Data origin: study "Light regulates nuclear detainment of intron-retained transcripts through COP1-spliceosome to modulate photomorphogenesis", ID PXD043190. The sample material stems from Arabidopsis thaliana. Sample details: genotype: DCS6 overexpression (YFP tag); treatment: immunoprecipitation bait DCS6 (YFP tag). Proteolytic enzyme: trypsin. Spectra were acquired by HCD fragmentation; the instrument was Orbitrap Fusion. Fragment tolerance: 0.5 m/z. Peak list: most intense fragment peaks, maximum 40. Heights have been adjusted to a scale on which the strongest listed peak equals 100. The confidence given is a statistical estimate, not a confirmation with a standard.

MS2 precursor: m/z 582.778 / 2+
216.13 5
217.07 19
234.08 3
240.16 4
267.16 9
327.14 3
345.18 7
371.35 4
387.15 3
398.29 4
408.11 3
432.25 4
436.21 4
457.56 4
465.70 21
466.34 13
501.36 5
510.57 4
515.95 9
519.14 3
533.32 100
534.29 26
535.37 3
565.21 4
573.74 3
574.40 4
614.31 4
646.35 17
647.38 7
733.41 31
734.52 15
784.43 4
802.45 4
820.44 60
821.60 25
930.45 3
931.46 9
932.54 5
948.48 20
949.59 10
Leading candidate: SEQSSLPSSSR
Estimated confidence: high
Runners-up: none
Mods: none; Formula: C45H77N15O21; Theoretical neutral mass: 1163.5418 Da; Bond coverage: 6 of 10; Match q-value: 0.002; Neutral mass: 1163.541 Da; Specificity: one end was not made by the enzyme; Residues whose order the peaks leave open: S1-E2, S8-R11
Peak assignments: 533.32 -> y5; 820.44 -> y8; 733.41 -> y7; 534.29 -> y5 iso1; 821.60 -> y8 iso1; 465.70 -> y9-H2O²⁺; 948.48 -> y9; 217.07 -> b2; 646.35 -> y6; 734.52 -> y7 iso1; 949.59 -> y9 iso1; 267.16 -> y5²⁺; 931.46 -> y9-NH3; 345.18 -> b3; 647.38 -> y6 iso1; 932.54 -> y9-NH3 iso1; 501.36 -> b5-H2O; 802.45 -> y8-H2O; 436.21 -> y4; 614.31 -> b6-H2O; 432.25 -> b4; 930.45 -> y9-H2O; 573.74 -> parent-H2O²⁺; 519.14 -> b5; 327.14 -> b3-H2O